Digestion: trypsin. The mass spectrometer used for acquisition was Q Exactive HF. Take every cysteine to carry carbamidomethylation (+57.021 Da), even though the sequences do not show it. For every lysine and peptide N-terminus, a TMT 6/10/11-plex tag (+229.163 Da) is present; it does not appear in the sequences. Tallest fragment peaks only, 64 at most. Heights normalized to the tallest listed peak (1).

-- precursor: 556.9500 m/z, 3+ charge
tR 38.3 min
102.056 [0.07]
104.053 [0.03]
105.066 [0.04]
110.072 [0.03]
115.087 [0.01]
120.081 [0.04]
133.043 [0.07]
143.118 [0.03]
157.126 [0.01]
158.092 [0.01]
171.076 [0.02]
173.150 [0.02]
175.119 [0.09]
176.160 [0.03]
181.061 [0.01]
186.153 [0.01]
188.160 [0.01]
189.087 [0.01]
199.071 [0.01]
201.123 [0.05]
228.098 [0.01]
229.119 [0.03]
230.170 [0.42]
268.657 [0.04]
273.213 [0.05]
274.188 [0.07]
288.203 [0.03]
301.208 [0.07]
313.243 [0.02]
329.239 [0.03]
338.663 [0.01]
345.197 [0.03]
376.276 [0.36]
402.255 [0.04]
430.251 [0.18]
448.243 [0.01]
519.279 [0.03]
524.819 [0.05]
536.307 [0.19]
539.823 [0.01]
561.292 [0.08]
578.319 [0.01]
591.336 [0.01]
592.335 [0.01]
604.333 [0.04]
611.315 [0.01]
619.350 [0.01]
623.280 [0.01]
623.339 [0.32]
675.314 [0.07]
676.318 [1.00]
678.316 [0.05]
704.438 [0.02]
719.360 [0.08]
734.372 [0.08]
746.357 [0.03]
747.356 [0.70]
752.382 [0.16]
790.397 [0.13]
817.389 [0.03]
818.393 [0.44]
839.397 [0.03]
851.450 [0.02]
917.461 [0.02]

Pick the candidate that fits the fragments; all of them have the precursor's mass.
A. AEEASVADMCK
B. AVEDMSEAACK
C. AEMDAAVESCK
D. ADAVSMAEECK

Choice C (AEMDAAVESCK). b and y ions that find a matching peak: 5 for A, 4 for B, 13 for C and 4 for D.

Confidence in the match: almost certain, 99%
Assigned peaks:
- imm E, 102.056
- imm M, 104.053
- imm C(cam), 133.043
- internal VE-CO, 201.123
- internal VE, 229.119
- whole tag, 230.170
- y2++, 268.657
- a1, 273.213
- b1, 301.208
- y1, 376.276
- a2, 402.255
- b2, 430.251
- y2-NH3, 519.279
- y2, 536.307
- b3, 561.292
- y3, 623.339
- b4, 676.318
- a5, 719.360
- y4-H2O, 734.372
- b5, 747.356
- y4, 752.382
- a6, 790.397
- b6, 818.393
- y5, 851.450
- b7, 917.461